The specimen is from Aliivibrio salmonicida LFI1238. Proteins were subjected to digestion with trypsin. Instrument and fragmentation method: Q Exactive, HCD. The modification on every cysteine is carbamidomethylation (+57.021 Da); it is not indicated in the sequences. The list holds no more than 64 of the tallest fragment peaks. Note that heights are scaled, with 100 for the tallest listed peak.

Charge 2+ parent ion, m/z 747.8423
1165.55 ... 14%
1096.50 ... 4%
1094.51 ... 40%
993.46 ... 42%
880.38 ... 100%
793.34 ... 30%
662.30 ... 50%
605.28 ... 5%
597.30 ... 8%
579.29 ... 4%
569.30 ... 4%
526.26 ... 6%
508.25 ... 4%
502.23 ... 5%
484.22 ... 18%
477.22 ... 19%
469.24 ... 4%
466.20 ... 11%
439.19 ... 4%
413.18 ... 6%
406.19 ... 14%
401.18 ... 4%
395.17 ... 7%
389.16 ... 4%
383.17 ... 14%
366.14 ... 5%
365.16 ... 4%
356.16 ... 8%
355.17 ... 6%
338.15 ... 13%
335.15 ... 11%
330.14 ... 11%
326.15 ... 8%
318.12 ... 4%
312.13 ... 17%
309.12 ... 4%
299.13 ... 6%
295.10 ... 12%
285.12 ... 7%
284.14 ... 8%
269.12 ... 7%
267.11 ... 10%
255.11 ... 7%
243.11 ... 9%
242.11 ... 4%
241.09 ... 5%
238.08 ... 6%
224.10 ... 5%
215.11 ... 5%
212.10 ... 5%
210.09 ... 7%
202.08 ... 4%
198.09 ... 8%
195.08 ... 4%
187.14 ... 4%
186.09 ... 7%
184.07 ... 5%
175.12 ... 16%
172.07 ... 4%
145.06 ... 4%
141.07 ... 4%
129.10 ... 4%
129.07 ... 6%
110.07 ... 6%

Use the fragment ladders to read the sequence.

For precursor m/z 747.8423 and charge 2+: neutral mass 1493.670 Da.

y series | from C-terminus | start H2O + H+ (19.018):
y1 175.12: +156.10 = R
y2 335.15: +160.03 = C(+57.02)
y3 406.19: +71.04 = A
y4 477.22: +71.03 = A
y5 605.28: +128.06 = Q
y6 662.30: +57.02 = G
y7 793.34: +131.04 = M
y8 880.38: +87.04 = S
y9 993.46: +113.08 = L/I
y10 1094.51: +101.05 = T
y11 1165.55: +71.04 = A
Remainder from the last y ion to MH+: 329.13 = residues not identified by this step

The b series is read from the N-terminus and starts from a proton (1.007):
b ion 129.07: +128.06 = possibly Q, or A + G
b ion 186.09: +57.02 = G
b ion 243.11: +57.02 = G
b ion 330.14: +87.03 = S
b ion 401.18: +71.04 = A
b ion 502.23: +101.05 = T

The steps fix <gap 128.06>GGSATLSMGQAACR, where a mass stands for residues that they leave open. I and L are not distinguished.

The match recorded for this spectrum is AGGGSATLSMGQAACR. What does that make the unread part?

128.06 = AG (calculated 128.059)
Its calculated mass is 1493.671 Da, and the precursor gives 1493.670.

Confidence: near certain, 99%
Peaks accounted for: 175.12 = y1, 335.15 = y2, 406.19 = y3, 477.22 = y4, 605.28 = y5, 662.30 = y6, 793.34 = y7, 880.38 = y8, 993.46 = y9, 1094.51 = y10, 1165.55 = y11, 129.07 = b2, 186.09 = b3, 243.11 = b4, 330.14 = b5, 401.18 = b6, 502.23 = b7, 318.12 = y2-NH3, 389.16 = y3-NH3, 312.13 = b5-H2O, 383.17 = b6-H2O, 484.22 = b7-H2O, 597.30 = b8-H2O, 215.11 = a4, 145.06 = internal GS, 172.07 = internal GGG, 184.07 = internal GGS-H2O, 202.08 = internal GGS